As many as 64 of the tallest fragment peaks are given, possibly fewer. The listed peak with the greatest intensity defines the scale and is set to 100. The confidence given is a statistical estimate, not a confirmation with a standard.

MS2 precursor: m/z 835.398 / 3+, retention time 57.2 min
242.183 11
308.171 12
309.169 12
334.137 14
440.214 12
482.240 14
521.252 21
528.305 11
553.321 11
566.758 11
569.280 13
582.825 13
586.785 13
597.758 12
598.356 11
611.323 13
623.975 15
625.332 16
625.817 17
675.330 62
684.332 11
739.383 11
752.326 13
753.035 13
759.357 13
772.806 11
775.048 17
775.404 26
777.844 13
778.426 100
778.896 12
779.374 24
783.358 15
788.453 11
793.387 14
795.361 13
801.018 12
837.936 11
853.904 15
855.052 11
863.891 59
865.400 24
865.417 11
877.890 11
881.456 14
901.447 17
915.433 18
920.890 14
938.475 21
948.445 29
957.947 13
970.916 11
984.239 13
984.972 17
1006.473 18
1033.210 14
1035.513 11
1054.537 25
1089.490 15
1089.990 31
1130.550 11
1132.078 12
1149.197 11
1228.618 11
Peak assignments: {"521.252": "y5+", "675.330": "y7+ +PG", "948.445": "y9+ +LC[Carbamidomethyl]", "863.891": "y16++", "308.171": "b3+ +GHI", "778.426": "b7+", "625.332": "b11++", "915.433": "b16++"}
Putative peptide: GHIPYPLPPNYSYGLC[Carbamidomethyl]PGN[Deamidated]GTTK
Probability correct: 0.45
Could also be: anything else, 0.55
Neutral mass: 2503.172 Da

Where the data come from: Derived from Homo sapiens. Sample details: material: esophagogastric junction tissue. Proteins were digested with trypsin. The experiment used autoflex as its mass spectrometer.